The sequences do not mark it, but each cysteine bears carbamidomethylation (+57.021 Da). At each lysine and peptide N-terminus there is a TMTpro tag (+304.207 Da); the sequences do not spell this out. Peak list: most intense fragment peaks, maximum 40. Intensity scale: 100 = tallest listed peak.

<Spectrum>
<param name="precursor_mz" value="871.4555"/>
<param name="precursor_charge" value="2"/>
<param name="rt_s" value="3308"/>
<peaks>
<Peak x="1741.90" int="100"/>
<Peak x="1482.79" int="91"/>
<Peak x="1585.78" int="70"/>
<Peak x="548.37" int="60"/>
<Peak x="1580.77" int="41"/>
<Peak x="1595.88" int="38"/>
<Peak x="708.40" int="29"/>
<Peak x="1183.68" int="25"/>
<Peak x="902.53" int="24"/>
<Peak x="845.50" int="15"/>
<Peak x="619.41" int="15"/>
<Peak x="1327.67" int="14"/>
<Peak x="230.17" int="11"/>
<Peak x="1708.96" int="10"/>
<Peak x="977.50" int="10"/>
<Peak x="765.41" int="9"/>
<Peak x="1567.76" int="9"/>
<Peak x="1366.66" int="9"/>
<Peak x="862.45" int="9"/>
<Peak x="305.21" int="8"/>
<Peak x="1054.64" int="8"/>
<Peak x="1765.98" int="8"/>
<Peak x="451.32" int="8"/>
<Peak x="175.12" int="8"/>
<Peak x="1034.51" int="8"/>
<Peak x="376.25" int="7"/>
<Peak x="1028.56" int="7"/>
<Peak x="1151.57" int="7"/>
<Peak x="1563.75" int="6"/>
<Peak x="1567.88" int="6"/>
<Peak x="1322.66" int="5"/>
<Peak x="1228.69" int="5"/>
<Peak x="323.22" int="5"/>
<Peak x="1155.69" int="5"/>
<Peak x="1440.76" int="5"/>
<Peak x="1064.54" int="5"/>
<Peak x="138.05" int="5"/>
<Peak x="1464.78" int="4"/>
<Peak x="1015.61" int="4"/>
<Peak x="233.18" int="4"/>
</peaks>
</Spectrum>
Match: ASQSSPGDFSISVR
How sure: 0.90
Intensity explained: 28%
Bond coverage: 6 of 13
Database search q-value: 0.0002
From protein: Adapter protein GRID (Grap2, Q3KR57)
Position in protein: 84-97
Observed mass: 1740.896 Da
Residues whose order the peaks leave open: S2-Q3, P6-D8, F9-V13
Interpreted peaks:
y1	175.12
y6	708.40
y9	977.50
y10	1064.54
y11	1151.57
y13	1366.66
b1	376.25
b5	765.41
b8	1034.51
precursor	1741.90
intact tag	305.21

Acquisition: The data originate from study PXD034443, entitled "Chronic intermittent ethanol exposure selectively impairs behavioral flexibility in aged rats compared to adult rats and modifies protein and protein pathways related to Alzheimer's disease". The origin of the sample is Rattus norvegicus. Sample conditions: material: hippocampus; time: young adult (8 weeks old at start); tmt mix: ethanol gavage and water gavage rats; fraction: 22. Digestion protease: trypsin. Acquisition instrument: Q Exactive HF.